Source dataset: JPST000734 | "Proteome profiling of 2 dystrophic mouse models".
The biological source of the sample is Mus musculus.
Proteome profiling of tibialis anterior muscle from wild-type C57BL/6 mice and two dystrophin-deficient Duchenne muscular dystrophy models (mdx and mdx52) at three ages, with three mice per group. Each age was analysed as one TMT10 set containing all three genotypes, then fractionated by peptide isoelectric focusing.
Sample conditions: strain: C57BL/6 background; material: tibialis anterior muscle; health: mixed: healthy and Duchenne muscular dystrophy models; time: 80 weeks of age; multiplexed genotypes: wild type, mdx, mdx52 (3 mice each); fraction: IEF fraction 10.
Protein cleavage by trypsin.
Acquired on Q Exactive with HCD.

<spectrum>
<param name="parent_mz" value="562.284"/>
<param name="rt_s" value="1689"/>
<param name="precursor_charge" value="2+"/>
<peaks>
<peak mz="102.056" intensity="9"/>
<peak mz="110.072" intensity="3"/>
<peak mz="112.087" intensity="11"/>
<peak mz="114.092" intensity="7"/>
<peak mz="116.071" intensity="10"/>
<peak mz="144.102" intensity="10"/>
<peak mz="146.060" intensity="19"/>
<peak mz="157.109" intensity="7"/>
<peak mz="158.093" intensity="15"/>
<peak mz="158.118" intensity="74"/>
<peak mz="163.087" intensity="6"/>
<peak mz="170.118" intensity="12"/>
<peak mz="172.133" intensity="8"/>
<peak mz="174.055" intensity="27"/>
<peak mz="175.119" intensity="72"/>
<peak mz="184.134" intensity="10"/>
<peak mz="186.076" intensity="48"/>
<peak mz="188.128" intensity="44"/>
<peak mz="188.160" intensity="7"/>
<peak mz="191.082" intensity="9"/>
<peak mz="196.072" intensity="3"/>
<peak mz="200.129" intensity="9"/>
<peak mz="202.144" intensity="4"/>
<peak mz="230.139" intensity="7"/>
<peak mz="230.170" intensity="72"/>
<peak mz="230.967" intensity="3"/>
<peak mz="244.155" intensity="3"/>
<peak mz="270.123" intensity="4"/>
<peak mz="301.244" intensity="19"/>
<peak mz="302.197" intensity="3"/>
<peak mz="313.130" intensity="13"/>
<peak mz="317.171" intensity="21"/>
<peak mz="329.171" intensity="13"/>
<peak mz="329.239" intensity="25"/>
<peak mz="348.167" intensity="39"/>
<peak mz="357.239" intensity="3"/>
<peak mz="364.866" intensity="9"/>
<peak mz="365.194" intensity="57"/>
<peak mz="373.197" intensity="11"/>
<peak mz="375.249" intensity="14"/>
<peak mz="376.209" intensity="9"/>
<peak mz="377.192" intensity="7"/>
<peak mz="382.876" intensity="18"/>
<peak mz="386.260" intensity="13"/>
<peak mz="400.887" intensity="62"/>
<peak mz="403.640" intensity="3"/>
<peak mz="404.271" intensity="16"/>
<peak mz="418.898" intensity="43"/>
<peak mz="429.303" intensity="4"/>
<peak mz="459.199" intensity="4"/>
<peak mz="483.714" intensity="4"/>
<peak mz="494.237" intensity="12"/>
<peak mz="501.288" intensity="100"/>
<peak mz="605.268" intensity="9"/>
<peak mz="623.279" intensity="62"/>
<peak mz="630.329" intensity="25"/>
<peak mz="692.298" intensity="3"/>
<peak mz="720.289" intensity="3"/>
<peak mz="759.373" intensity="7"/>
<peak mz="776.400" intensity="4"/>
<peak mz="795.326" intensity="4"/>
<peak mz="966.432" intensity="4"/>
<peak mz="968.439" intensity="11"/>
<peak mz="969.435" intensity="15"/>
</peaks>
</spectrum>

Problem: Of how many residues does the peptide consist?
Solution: 7 amino acid residues.

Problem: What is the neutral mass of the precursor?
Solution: The neutral mass is 1122.553 Da, from (m/z − 1.00728) × 2.

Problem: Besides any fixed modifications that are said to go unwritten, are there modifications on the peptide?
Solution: Yes. Modification(s): a TMT 6/10/11-plex tag on the N-terminus and oxidation to kynurenine on W6.

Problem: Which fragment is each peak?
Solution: 175.119 is y1, 365.194 is y2, 494.237 is y3, 623.279 is y4, 795.326 is y6, 329.239 is b1, 386.260 is b2, 501.288 is b3, 630.329 is b4, 759.373 is b5, 157.109 is y1-H2O, 158.093 is y1-NH3, 348.167 is y2-NH3, 605.268 is y4-H2O, 720.289 is y5-H2O, 301.244 is a1, 102.056 is Imm-E, 112.087 is Imm-R-NH3, 230.170 is cleaved tag

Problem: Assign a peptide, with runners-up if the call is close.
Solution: [TMT6plex]-VGDEEW[Trp->Kynurenin]R [good, 90%]

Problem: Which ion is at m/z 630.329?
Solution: m/z 630.329, ion b4, the first 4 residues (VGDE), charge 1+.

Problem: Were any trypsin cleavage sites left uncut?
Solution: No.

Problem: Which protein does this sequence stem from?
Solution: Titin (Ttn, A2ASS6), residues 18943 to 18949.